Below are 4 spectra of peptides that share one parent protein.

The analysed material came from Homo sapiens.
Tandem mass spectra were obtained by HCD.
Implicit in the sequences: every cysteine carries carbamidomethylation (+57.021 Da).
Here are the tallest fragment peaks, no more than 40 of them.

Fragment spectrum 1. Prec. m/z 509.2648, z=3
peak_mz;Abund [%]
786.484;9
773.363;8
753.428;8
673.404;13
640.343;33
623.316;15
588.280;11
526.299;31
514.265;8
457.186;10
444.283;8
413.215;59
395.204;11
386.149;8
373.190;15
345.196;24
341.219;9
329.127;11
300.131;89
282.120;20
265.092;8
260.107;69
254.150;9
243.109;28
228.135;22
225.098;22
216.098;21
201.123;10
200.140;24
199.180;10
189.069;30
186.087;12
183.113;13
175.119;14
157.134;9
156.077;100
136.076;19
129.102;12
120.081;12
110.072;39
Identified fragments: [(156.08, "y1"), (300.13, "y3"), (260.11, "b3"), (413.22, "y4"), (110.07, "imm(H)"), (640.34, "y6"), (526.30, "y5"), (189.07, "b2"), (243.11, "y2"), (200.14, "internal NI-CO"), (345.20, "a4"), (228.14, "internal NI"), (225.10, "y2-H2O"), (216.10, "internal SQ"), (282.12, "y3-H2O"), (623.32, "y6-NH3"), (373.19, "b4"), (183.11, "internal IS-H2O"), (186.09, "internal AN"), (588.28, "b6"), (395.20, "y4-H2O"), (201.12, "internal IS"), (341.22, "internal INL"), (773.36, "b8"), (753.43, "y7")]
Best candidate: MGAISQANINLIGSH
Reliability: 99%
Also possible: none

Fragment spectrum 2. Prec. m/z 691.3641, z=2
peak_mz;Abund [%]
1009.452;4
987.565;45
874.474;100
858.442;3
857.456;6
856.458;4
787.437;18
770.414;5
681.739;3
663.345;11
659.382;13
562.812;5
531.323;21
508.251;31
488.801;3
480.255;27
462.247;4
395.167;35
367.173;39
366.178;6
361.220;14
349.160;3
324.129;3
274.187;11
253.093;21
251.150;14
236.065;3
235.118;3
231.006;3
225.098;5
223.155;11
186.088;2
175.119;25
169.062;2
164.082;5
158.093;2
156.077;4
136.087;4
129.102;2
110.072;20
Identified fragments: [(874.47, "y8"), (987.57, "y9"), (367.17, "a4"), (395.17, "b4"), (508.25, "b5"), (480.26, "a5"), (175.12, "y1"), (253.09, "internal DH"), (531.32, "y5"), (110.07, "imm(H)"), (787.44, "y7"), (251.15, "internal HL"), (361.22, "y3"), (659.38, "y6"), (223.16, "internal HL-CO"), (274.19, "y2"), (857.46, "y8-NH3"), (366.18, "internal DHL"), (562.81, "y10^2"), (225.10, "internal DH-CO"), (770.41, "y7-NH3"), (856.46, "y8-H2O"), (324.13, "internal ADH"), (158.09, "y1-NH3"), (186.09, "internal QG")]
Best candidate: AADHLSQQGISVR
Reliability: 99%
Also possible: none

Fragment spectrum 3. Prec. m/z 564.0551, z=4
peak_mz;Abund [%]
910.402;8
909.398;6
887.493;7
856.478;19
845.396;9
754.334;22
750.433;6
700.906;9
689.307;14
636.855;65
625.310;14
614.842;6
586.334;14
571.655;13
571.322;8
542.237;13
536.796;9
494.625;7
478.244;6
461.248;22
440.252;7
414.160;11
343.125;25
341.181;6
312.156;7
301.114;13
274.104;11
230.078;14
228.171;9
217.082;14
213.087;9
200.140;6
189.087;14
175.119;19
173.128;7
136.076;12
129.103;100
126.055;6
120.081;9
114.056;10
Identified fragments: [(636.86, "y11^2"), (343.13, "b3"), (461.25, "y4"), (754.33, "b7"), (856.48, "y15^2"), (175.12, "y1"), (217.08, "internal DT"), (230.08, "internal ND"), (586.33, "y10^2"), (189.09, "internal DT-CO"), (301.11, "internal NDA"), (571.66, "y15^3+i"), (414.16, "b4"), (114.06, "b1"), (536.80, "y9^2"), (228.17, "internal VK"), (700.91, "y12^2"), (213.09, "internal PD"), (571.32, "y15^3"), (440.25, "internal KPDV"), (312.16, "internal PDV"), (750.43, "y13^2"), (200.14, "internal AK"), (341.18, "internal KPD")]
Best candidate: [Acetyl]-ANDAKPDVKTVQVLRDTANR
Reliability: 99%
Also possible: none

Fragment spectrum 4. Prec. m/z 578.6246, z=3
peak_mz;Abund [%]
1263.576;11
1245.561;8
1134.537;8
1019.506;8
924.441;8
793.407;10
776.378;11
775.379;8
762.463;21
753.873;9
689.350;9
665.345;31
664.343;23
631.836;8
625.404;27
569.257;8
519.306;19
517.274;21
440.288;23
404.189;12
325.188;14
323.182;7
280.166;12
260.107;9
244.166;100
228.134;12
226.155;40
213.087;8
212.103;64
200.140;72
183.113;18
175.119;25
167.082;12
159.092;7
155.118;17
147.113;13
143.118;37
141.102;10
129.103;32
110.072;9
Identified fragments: [(244.17, "y2"), (200.14, "a2"), (226.16, "y2-H2O"), (129.10, "y1-H2O"), (625.40, "y6"), (440.29, "y4"), (762.46, "y7"), (147.11, "y1"), (228.13, "b2"), (753.87, "y13^2"), (689.35, "y12^2"), (110.07, "imm(H)"), (631.84, "y11^2"), (159.09, "imm(W)"), (323.18, "internal HGK")]
Best candidate: NIEDAENWHGKPVPK
Reliability: 99%
Also possible: none

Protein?
Transketolase-like protein 2 (TKTL2, Q9H0I9).

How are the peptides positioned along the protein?
ANDAKPDVKTVQVLRDTANR (3-22), NIEDAENWHGKPVPK (254-268), MGAISQANINLIGSH (406-420), AADHLSQQGISVR (522-534).

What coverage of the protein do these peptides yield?
That is 63 of 626 residues, so 10%.